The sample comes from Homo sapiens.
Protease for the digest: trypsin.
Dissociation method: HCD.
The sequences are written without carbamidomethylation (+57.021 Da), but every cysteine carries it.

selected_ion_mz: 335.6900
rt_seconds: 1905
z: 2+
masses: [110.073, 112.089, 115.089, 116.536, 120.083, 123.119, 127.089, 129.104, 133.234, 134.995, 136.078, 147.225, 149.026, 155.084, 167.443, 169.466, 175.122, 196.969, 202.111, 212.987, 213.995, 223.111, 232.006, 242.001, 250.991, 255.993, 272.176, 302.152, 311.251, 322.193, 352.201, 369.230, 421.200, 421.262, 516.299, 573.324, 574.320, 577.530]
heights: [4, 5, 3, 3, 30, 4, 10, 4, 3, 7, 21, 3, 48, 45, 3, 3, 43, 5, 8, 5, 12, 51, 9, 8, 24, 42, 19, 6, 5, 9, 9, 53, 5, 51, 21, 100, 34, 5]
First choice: PGFPPR
Match confidence: 0.98
Mass error: +8.3 ppm
Explained intensity: 47%
Bond coverage: 5 of 5
Measured neutral mass: 669.365 Da
Stretches of unproven order: none
Annotated peaks: 573.324 -> y5 | 369.230 -> y3 | 155.084 -> b2 | 175.122 -> y1 | 120.083 -> Imm-F | 516.299 -> y4 | 272.176 -> y2 | 127.089 -> a2 | 352.201 -> y3-NH3 | 302.152 -> b3 | 112.089 -> Imm-R-NH3